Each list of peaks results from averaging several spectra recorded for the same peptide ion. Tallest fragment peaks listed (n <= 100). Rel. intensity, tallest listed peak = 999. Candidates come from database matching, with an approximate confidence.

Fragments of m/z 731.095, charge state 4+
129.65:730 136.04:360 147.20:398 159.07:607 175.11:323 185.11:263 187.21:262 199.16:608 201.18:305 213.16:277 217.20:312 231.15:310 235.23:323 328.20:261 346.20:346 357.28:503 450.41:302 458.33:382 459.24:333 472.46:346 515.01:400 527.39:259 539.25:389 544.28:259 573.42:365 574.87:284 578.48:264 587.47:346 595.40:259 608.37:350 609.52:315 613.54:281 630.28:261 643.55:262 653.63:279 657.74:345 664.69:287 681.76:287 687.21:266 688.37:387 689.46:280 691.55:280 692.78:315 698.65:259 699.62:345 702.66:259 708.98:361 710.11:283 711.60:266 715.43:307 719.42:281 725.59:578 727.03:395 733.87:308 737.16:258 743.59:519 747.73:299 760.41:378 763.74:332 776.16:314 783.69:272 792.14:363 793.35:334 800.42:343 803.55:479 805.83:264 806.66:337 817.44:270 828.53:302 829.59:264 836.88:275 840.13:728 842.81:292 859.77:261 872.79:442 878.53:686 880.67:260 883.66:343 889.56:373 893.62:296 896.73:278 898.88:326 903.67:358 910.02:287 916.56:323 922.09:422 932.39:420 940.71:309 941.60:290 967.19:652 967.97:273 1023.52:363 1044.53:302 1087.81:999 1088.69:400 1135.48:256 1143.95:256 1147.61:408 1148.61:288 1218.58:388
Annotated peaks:
147.20 y1
159.07 b2
357.28 y3
458.33 y4
573.42 y5
688.37 y6
803.55 y7
840.13 y23³⁺
898.88 y16²⁺
932.39 y8
967.19 y17²⁺
1023.52 y18²⁺
1087.81 y20²⁺
1147.61 y10
1148.61 y10+i
1218.58 y11
Possible sequences:
- TGMDTEIGAIHAQIHQASQEDDDTPLK - very high
Mods: none; Chemical formula: C121H193N35O47S; Calculated monoisotopic mass: 2920.3509 Da; Share of listed intensity explained: 22%; Order not fixed by the main ion series: T1-G2, M3-D4, T5-I7, G8-A9, A12-Q16, S18-Q19, P25-L26

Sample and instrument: The sample was taken from Zea mays. Precursor fragmentation: HCD. Fragment masses are of low resolution, good to about 0.5 m/z.